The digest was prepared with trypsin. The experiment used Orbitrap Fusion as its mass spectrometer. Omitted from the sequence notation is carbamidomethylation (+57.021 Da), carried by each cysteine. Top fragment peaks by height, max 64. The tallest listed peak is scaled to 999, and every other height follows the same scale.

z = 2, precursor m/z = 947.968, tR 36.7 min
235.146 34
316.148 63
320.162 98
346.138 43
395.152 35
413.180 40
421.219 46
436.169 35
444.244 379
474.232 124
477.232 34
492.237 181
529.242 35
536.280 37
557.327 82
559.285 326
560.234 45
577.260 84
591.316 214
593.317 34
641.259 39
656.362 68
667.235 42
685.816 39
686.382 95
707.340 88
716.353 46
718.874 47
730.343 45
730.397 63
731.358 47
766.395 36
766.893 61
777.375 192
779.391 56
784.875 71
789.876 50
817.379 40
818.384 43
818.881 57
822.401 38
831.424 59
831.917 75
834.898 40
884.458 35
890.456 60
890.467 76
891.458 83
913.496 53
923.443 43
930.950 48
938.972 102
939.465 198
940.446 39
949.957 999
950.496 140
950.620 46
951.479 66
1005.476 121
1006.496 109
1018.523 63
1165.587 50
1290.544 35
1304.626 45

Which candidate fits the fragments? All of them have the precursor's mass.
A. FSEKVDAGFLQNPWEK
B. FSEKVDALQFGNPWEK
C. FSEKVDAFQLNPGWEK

It is B, FSEKVDALQFGNPWEK.

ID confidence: 0.99
Peak assignments:
346.14,b3-H2O
413.18,internal PWE
444.24,internal SEKV
474.23,b4-H2O
492.24,b4
559.29,y4
591.32,b5
730.34,y6
766.40,y13++
766.89,y13++ isotope
777.38,b7
822.40,y14-NH3++
890.47,b8
938.97,prec-H2O++
939.47,prec-NH3++
1005.48,y8
1018.52,b9
1165.59,b10
1304.63,y11